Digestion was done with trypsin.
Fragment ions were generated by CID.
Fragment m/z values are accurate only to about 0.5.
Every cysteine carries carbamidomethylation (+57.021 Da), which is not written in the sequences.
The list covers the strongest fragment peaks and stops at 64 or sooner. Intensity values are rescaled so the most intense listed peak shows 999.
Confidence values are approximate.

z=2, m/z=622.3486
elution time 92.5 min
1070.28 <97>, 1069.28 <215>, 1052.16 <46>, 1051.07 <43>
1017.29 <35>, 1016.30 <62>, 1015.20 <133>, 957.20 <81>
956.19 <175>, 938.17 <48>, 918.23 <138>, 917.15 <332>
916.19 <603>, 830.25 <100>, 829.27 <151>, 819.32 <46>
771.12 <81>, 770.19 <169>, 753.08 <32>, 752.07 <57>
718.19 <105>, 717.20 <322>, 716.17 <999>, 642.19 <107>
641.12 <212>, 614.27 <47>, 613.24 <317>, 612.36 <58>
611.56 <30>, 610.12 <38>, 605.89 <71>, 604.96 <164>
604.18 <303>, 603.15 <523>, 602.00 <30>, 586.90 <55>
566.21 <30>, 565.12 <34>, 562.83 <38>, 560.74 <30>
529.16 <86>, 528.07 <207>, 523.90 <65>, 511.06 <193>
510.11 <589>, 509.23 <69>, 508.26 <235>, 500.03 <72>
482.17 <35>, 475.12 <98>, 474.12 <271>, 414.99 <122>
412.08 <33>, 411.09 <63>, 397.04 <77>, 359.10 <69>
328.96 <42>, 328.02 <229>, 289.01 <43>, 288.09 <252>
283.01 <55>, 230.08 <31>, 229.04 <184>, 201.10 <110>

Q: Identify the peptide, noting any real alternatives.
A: DLVSILEDAIR 0.99

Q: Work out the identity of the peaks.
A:
288.09: y2
359.10: y3
474.12: y4
603.15: y5
716.17: y6
829.27: y7
916.19: y8
1015.20: y9
508.26: y9++
229.04: b2
328.02: b3
414.99: b4
528.07: b5
641.12: b6
770.19: b7
956.19: b9
1069.28: b10
397.04: b4-H2O
510.11: b5-H2O
752.07: b7-H2O
938.17: b9-H2O
201.10: a2
613.24: prec-H2O++
475.12: y4 isotope
511.06: b5-H2O isotope
529.16: b5 isotope
642.19: b6 isotope
717.20: y6 isotope
753.08: b7-H2O isotope
771.12: b7 isotope
830.25: y7 isotope
917.15: y8 isotope
957.20: b9 isotope
1016.30: y9 isotope
1070.28: b10 isotope

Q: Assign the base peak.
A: m/z 716.17, ion y6, the last 6 residues (LEDAIR), charge 1+.

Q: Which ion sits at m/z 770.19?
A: m/z 770.19 is due to b7, that is, the first 7 residues (DLVSILE), charge 1+.

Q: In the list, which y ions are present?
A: y2, y3, y4, y5, y6, y7, y8 and y9.